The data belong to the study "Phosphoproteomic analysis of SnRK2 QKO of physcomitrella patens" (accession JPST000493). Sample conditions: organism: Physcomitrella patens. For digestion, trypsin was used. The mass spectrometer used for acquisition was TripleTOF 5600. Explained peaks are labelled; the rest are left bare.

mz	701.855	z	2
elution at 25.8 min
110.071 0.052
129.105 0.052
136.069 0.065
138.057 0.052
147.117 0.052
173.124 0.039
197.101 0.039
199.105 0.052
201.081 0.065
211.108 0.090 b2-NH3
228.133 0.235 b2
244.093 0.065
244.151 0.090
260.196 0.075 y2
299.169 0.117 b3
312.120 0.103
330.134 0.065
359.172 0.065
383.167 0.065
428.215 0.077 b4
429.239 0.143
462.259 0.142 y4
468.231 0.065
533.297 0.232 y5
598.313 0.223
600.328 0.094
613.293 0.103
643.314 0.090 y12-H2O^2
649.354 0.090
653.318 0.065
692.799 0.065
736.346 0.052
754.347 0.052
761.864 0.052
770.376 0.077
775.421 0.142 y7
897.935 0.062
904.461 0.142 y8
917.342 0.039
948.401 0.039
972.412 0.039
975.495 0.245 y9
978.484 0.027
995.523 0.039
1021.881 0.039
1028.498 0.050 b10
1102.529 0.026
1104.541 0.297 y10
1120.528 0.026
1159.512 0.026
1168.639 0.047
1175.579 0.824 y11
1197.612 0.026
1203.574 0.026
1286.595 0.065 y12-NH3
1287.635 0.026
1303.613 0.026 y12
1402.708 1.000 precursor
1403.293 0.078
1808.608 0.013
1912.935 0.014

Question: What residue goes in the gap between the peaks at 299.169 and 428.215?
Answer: The difference is 129.046, which corresponds to glutamate (E), residue mass 129.043.

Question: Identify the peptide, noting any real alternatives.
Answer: VQAEAEELASDIK (99%)

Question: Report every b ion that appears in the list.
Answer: b2, b3, b4 and b10.

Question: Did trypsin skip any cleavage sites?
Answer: Zero missed sites.

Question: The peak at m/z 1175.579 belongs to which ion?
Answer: m/z 1175.579 represents y11, namely the last 11 residues (AEAEELASDIK), charge 1+.

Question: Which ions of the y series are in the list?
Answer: y2, y4, y5, y7, y8, y9, y10, y11 and y12.